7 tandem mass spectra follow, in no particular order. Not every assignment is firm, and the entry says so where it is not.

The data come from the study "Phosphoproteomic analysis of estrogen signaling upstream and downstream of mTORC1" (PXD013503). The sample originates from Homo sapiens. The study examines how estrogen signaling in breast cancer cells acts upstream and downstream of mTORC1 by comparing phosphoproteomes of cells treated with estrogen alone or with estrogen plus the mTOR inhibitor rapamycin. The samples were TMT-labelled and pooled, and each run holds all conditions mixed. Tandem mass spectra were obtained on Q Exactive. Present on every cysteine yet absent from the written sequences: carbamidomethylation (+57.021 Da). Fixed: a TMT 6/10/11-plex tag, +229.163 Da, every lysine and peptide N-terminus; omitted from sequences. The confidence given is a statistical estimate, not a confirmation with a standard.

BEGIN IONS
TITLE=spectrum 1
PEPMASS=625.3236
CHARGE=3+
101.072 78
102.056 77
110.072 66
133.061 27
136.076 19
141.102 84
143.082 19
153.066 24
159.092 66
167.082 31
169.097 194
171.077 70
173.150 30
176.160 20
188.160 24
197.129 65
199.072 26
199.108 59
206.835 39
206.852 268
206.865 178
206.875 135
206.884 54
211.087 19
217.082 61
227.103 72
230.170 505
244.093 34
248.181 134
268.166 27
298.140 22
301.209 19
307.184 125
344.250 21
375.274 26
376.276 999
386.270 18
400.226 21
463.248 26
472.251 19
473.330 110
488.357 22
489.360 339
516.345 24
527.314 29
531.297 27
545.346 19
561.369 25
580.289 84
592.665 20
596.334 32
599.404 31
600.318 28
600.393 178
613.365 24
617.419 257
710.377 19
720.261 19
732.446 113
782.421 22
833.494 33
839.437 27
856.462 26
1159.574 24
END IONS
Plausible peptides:
* RSAS[Phospho]WGSTDQLK - 95%
Modifications: phosphorylation on S4 | Cleavages seen: 6 of 11
Peak labels:
376.276 y1
489.360 y2
617.419 y3
732.446 y4
833.494 y5
386.270 b1
599.404 y3-H2O
600.393 y3-NH3
527.314 b3-NH3
613.365 b4-H3PO4
307.184 b4-H3PO4++
400.226 b5-H3PO4++
856.462 b6-H3PO4
472.251 b7-H3PO4++
1159.574 b9-H3PO4
580.289 b9-H3PO4++
516.345 a3
592.665 parent-H3PO4+++
199.072 int. TD-H2O
217.082 int. TD
244.093 int. DQ
101.072 immonium Q
159.092 immonium W
230.170 intact tag

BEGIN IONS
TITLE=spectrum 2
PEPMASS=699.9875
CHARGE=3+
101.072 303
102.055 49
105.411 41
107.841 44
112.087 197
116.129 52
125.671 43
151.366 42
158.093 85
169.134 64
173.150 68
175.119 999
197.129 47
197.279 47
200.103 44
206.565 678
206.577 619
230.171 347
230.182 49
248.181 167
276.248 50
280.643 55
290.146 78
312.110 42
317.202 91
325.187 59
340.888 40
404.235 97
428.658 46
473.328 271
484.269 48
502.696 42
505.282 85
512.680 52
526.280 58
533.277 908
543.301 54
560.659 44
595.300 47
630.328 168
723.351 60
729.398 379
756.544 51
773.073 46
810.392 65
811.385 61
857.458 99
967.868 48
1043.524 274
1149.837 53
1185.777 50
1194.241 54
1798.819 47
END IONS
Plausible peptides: no confident match

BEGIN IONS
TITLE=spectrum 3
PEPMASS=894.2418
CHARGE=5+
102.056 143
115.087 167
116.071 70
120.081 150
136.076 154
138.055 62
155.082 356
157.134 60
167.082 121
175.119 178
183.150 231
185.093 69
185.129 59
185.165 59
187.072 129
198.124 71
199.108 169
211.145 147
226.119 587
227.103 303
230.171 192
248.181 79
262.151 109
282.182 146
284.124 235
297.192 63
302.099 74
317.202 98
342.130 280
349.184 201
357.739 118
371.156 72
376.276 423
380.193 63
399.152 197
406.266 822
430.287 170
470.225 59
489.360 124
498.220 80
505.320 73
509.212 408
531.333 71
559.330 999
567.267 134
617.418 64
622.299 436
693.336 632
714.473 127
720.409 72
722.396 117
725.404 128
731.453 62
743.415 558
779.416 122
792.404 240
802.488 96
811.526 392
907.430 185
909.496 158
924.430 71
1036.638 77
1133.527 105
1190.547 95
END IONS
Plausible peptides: no reliable match

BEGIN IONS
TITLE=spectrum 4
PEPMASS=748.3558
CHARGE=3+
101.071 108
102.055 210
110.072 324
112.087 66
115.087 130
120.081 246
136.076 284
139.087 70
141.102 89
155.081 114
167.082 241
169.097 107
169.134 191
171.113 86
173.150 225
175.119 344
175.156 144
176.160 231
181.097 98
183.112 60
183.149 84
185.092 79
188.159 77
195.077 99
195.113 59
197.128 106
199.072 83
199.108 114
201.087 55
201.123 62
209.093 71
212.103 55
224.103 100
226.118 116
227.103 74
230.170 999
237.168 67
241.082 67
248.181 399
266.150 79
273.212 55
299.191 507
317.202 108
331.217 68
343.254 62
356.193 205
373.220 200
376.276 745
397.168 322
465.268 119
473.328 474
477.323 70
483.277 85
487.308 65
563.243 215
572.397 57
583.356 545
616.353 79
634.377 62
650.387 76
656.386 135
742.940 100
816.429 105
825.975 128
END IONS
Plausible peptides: none found

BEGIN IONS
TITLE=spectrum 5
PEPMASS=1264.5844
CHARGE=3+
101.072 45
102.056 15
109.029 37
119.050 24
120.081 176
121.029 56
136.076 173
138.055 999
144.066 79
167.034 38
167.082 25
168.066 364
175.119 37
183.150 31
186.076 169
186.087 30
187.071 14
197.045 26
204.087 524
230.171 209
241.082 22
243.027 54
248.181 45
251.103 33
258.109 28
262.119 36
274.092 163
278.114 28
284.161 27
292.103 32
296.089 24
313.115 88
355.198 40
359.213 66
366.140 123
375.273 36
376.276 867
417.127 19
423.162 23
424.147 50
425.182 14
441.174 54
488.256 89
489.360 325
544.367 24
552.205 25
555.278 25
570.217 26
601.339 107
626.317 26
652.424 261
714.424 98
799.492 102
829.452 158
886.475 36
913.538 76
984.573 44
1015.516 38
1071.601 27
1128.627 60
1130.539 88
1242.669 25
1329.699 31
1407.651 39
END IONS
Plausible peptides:
* EELLDGEDYNFLQGAS[Phospho]DQESNGSANFYIK - 85%
* EELLDGEDYNFLQGASDQES[Phospho]NGSANFYIK - 10%
Modifications: phosphorylation on S16 | Cleavages seen: 19 of 28
Peak labels for the first candidate:
376.276 y1
489.360 y2
652.424 y3
799.492 y4
913.538 y5
984.573 y6
1071.601 y7
1128.627 y8
1242.669 y9
1329.699 y10
359.213 b1
488.256 b2
601.339 b3
714.424 b4
829.452 b5
886.475 b6
1015.516 b7
1130.539 b8
1407.651 b10
186.087 int. QG
187.071 int. GE
258.109 int. QE
262.119 int. NF
278.114 int. YN
417.127 int. DGED
425.182 int. YNF
101.072 immonium Q
102.056 immonium E
120.081 immonium F
136.076 immonium Y
230.171 intact tag

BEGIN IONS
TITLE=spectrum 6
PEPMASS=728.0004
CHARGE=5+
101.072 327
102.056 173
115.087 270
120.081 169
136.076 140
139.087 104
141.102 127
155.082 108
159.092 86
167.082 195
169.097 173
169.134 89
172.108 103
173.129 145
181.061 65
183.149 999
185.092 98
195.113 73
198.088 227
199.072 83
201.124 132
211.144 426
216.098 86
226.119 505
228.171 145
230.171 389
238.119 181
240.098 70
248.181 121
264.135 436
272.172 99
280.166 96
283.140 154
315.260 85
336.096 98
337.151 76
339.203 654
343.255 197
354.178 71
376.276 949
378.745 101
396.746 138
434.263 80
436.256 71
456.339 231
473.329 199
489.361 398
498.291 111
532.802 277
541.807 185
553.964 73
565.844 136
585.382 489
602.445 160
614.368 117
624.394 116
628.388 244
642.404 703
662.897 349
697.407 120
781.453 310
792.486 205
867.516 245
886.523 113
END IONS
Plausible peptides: no peptide assigned

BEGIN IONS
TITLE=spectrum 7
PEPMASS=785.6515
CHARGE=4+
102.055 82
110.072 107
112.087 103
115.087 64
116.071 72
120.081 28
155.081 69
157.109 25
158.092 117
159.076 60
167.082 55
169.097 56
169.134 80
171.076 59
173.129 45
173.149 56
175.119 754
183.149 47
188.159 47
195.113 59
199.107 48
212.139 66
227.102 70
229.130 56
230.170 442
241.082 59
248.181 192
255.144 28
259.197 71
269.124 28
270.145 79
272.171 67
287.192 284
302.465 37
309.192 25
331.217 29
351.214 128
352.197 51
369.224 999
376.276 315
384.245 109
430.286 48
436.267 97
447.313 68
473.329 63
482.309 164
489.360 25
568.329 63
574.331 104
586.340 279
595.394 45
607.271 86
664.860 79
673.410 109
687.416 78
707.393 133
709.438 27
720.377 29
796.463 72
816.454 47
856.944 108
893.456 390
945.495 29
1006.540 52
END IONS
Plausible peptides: none found